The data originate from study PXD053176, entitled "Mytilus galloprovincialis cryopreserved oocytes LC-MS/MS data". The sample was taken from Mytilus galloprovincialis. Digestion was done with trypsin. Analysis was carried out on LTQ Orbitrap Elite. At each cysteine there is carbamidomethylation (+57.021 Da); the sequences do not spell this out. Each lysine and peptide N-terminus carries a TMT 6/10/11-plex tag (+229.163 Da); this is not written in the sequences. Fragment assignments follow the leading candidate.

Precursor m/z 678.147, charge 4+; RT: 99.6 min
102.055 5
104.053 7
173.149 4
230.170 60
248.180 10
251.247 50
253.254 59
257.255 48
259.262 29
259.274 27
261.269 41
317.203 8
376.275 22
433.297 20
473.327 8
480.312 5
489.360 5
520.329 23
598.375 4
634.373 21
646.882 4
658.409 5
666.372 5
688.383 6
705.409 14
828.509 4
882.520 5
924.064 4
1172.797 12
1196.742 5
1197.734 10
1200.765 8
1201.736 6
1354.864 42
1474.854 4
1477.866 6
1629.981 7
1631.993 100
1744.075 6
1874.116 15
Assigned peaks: 376.275 is y1; 433.297 is y2; 520.329 is y3; 634.373 is y4; 705.409 is y5; 1172.797 is b4; 1631.993 is b9; 1874.116 is b11; 688.383 is y5-NH3; 102.055 is imm. E; 104.053 is imm. M; 230.170 is cleaved tag
Candidate: KIKN(deam)GVSTDIEMANSGK
Certainty: 95%
Monoisotopic mass: 2708.5554 Da
Explained intensity: 42%
Cleavages seen: 8 of 16
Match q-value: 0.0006
Organism: Mytilus galloprovincialis
Order not shown by the fragments: K1-N4, G5-D9, I10-E11